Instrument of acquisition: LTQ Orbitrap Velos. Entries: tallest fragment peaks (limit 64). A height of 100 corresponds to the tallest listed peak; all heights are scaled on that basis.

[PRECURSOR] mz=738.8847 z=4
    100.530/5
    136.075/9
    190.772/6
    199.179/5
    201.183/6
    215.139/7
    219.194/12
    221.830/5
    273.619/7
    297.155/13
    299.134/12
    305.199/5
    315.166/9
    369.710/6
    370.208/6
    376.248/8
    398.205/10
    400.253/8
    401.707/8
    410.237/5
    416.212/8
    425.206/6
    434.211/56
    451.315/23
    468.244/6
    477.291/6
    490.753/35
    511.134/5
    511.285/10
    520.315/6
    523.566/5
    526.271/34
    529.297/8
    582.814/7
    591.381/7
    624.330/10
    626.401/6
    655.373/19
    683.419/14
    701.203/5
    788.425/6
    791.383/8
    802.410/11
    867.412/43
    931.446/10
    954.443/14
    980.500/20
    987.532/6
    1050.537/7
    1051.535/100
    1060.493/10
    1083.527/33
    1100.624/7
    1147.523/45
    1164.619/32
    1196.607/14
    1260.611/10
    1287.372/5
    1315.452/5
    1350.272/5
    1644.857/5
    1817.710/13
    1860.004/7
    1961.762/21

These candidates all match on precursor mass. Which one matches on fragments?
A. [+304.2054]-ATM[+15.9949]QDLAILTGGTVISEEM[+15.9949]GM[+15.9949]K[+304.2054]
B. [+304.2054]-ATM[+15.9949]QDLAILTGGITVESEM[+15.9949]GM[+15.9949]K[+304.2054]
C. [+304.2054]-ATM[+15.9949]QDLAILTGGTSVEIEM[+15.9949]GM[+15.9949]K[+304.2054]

A
b and y ions matched in the spectrum: 15 for A, 13 for B and 12 for C.

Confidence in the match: 0.99
Ion assignments: 215.139 -> int. LT, 315.166 -> int. GGTV, 369.710 -> y4-CH4SO 2+, 376.248 -> b1, 401.707 -> y4 2+, 451.315 -> y1, 477.291 -> b2, 591.381 -> y3-CH4SO, 624.330 -> b3, 655.373 -> y3, 802.410 -> y4, 867.412 -> b5, 931.446 -> y5, 980.500 -> b6, 987.532 -> b7-CH4SO, 1051.535 -> b7, 1060.493 -> y6, 1083.527 -> y7-CH4SO, 1100.624 -> b8-CH4SO, 1147.523 -> y7, 1164.619 -> b8, 1196.607 -> y8-CH4SO, 1260.611 -> y8